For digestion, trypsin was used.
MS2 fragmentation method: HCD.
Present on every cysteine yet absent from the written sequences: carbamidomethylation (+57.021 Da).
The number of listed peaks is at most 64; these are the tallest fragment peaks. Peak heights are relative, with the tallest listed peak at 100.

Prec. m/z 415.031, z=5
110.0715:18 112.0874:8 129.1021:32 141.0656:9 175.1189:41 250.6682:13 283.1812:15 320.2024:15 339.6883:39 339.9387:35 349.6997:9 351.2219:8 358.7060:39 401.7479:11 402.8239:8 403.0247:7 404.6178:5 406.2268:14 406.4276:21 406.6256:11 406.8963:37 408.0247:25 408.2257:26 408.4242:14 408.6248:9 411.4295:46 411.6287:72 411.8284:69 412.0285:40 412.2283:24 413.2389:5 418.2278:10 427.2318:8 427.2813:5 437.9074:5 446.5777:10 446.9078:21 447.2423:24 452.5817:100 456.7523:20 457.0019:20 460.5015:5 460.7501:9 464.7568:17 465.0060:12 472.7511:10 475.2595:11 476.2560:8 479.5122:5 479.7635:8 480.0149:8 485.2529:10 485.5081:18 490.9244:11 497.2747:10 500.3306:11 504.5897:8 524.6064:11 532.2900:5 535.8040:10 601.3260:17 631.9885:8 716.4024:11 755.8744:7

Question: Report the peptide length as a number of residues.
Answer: Residues: 17.

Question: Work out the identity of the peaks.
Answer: 452.5817 [y11 3+] | 411.6287 [prec-NH3 5+] | 411.8284 [prec-NH3 5+ isotope] | 411.4295 [prec-H2O 5+] | 175.1189 [y1] | 412.0285 [prec-NH3 5+ 2nd isotope] | 358.7060 [b6 2+] | 406.8963 [y10 3+] | 412.2283 [prec-NH3 5+ 3rd isotope] | 110.0715 [immonium H] | 601.3260 [y10-NH3 2+] | 320.2024 [y8 3+] | 250.6682 [b4 2+] | 716.4024 [b6] | 401.7479 [y7 2+] | 500.3306 [b4] | 490.9244 [y12 3+] | 524.6064 [y13 3+] | 535.8040 [y9-NH3 2+] | 418.2278 [b7-H2O 2+] | 349.6997 [b6-H2O 2+] | 427.2318 [b7 2+] | 112.0874 [immonium R-NH3] | 351.2219 [y6 2+] | 755.8744 [b13-H2O 2+] | 427.2813 [y3-NH3]

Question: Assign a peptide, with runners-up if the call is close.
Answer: SKRKTDHMERTASVLRR, 99%

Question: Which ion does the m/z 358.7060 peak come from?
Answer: The peak at m/z 358.7060 belongs to b6 2+, i.e. the first 6 residues (SKRKTD), charge 2+.

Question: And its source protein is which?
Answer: Oxidoreductase NAD-binding domain-containing protein 1 (OXNAD1, Q96HP4), residues 44 to 60.

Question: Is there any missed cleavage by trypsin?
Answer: No cut occurred after K2, R3, K4, R10 and R16, so the count is 5.